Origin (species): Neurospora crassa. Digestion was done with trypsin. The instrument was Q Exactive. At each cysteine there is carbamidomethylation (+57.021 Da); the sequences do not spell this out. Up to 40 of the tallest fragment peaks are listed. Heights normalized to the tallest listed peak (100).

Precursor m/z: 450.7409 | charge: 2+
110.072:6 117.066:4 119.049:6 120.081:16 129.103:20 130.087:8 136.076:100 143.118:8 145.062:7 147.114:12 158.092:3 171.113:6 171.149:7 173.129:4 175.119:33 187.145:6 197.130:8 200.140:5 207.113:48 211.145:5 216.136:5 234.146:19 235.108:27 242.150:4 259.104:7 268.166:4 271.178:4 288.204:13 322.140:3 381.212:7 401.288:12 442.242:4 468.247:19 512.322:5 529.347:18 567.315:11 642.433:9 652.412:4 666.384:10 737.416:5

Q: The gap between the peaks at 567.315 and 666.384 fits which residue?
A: For a gap of 99.069, the match is valine (V), with residue mass 99.068.

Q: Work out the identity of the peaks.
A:
* 120.081 = imm(F)
* 129.103 = y1-18
* 130.087 = y1-17
* 136.076 = imm(Y)
* 143.118 = int(AV-28)
* 147.114 = y1
* 171.113 = int(AV)
* 207.113 = a2
* 216.136 = y2-18
* 234.146 = y2
* 235.108 = b2
* 322.140 = int(SFS)
* 381.212 = y3
* 468.247 = y4
* 567.315 = y5
* 666.384 = y6
* 737.416 = y7

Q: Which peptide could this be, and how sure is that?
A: YAVVSFSK - 0.90

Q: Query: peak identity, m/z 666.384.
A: m/z 666.384 is y6: the last 6 residues (VVSFSK), charge 1+.

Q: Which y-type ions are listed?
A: y1, y2, y3, y4, y5, y6 and y7.

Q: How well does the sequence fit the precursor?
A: The m/z should be 450.7449 in theory, so the error is -8.9 ppm.

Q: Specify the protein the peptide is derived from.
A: Sugar phosphate phosphatase (NCU07814, Q7S042), residues 468 to 475.